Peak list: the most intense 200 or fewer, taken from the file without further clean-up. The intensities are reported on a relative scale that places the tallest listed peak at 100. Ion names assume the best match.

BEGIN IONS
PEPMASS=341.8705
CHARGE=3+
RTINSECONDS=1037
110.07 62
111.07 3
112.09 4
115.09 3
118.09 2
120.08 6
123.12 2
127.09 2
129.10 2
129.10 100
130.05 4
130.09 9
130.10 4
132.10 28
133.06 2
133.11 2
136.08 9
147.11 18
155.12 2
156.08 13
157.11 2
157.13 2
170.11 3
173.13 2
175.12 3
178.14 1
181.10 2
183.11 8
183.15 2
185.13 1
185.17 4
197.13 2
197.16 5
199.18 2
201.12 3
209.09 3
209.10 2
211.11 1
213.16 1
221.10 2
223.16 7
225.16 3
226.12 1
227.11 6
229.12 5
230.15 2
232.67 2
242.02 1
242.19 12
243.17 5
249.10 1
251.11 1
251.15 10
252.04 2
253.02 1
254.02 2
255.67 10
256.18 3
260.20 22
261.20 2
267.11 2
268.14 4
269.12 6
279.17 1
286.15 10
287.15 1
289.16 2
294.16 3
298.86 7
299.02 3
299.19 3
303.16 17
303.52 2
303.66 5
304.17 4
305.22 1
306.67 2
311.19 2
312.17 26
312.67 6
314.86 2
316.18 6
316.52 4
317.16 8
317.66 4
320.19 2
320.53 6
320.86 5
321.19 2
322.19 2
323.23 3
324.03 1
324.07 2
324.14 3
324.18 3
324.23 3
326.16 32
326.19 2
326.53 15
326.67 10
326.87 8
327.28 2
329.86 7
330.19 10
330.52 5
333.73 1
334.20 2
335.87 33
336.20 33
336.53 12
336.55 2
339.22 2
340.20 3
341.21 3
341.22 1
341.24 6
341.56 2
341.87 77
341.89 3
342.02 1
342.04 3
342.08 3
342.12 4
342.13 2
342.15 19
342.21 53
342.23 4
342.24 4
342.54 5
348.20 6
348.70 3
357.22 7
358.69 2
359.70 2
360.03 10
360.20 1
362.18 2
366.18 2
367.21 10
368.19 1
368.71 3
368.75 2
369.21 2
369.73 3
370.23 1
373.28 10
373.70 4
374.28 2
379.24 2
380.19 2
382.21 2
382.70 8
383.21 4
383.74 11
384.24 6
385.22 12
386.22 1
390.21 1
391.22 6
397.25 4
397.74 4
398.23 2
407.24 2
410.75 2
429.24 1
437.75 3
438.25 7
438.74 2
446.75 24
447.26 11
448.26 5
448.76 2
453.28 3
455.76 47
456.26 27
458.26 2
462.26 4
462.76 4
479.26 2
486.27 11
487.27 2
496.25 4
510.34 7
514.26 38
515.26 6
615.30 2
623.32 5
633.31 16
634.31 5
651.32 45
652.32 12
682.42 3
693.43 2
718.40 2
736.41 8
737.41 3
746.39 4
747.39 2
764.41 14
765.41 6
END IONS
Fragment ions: 110.07 imm. H, 111.07 imm. H isotope, 112.09 imm. R-NH3, 132.10 y(1), 133.11 y(1) isotope, 201.12 internal VE-CO, 211.11 internal VE-H2O, 223.16 internal HI-CO, 229.12 internal VE, 242.19 y(2)-H2O, 243.17 y(2)-NH3, 249.10 internal EH-H2O, 251.15 internal HI, 255.67 y(4)++, 256.18 internal RV, 260.20 y(2), 261.20 y(2) isotope, 267.11 internal EH, 268.14 b(2)-H2O, 269.12 b(2)-NH3, 286.15 b(2), 287.15 b(2) isotope, 298.86 y(7)+++, 299.19 y(7)+++ isotope, 311.19 y(5)-H2O++, 317.16 b(5)-H2O++, 317.66 b(5)-H2O++ isotope, 320.19 y(5)++, 326.16 b(5)++, 326.67 b(5)++ isotope, 335.87 parent-H2O+++, 336.20 parent-H2O+++ isotope, 341.87 parent+++, 357.22 a(3), 362.18 internal EHI-H2O, 366.18 internal VEH, 367.21 b(3)-H2O, 368.19 b(3)-NH3, 369.73 y(6)++, 370.23 y(6)++ isotope, 373.28 y(3), 373.70 b(6)-H2O++, 374.28 y(3) isotope, 379.24 internal HIK, 380.19 internal EHI, 382.70 b(6)++, 383.21 b(6)++ isotope, 385.22 b(3), 386.22 b(3) isotope, 437.75 b(7)-H2O++, 446.75 b(7)++, 447.26 b(7)++ isotope, 479.26 internal VEHI, 486.27 a(4), 487.27 a(4) isotope, 496.25 b(4)-H2O, 510.34 y(4), 514.26 b(4), 515.26 b(4) isotope, 623.32 a(5), 633.31 b(5)-H2O, 651.32 b(5), 652.32 b(5) isotope, 736.41 a(6), 737.41 a(6) isotope, 746.39 b(6)-H2O, 747.39 b(6)-H2O isotope, 764.41 b(6), 765.41 b(6) isotope
Putative peptide: ERVEHIKL 98%
Calculated monoisotopic mass: 1022.5873 Da; Matched intensity: 49%; Bonds covered: 7 of 7; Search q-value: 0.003; Source protein: Methylcrotonoyl-CoA carboxylase beta chain, mitochondrial (MCCC2, Q9HCC0); Position in protein: 58-65; Neutral mass: 1022.590 Da; Stretches of unproven order: none

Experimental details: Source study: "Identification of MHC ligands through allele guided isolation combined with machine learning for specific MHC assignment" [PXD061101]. Derived from Homo sapiens. Recorded for this sample: strain: LP-1; material: cell line MHC class I immunopeptides; extract: sequential acetonitrile elution (mix). The peptides were measured without protease digestion. Fragment spectra were generated by HCD and measured on Q Exactive.